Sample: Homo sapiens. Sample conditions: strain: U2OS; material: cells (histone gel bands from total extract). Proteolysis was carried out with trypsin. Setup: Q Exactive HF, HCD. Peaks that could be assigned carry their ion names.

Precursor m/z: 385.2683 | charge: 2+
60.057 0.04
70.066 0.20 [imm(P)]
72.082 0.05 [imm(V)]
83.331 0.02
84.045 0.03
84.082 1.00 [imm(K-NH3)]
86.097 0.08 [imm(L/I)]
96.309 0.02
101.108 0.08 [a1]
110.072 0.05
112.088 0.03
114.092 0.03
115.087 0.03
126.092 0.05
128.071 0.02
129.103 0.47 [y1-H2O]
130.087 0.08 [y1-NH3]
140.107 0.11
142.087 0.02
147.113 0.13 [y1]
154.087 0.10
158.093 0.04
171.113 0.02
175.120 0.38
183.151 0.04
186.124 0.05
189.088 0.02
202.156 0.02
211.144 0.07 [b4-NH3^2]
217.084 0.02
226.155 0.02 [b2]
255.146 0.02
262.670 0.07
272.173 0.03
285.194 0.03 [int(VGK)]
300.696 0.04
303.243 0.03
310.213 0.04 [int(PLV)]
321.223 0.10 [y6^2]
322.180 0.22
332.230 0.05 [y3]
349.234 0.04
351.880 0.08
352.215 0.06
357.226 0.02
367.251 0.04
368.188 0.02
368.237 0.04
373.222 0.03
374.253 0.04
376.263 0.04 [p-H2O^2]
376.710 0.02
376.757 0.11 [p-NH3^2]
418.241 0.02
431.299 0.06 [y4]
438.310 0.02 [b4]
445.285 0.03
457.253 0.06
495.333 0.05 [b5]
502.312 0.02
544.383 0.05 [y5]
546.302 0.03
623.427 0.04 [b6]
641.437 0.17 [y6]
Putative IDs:
1. KPLVGKK [0.99]
PTMs: none; Formula: C36H68N10O8; Calculated mass: 768.5222 Da; Precursor error: -0.1 ppm; Explained intensity: 58%; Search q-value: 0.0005; Organism: Homo sapiens; Precursor neutral mass: 768.522 Da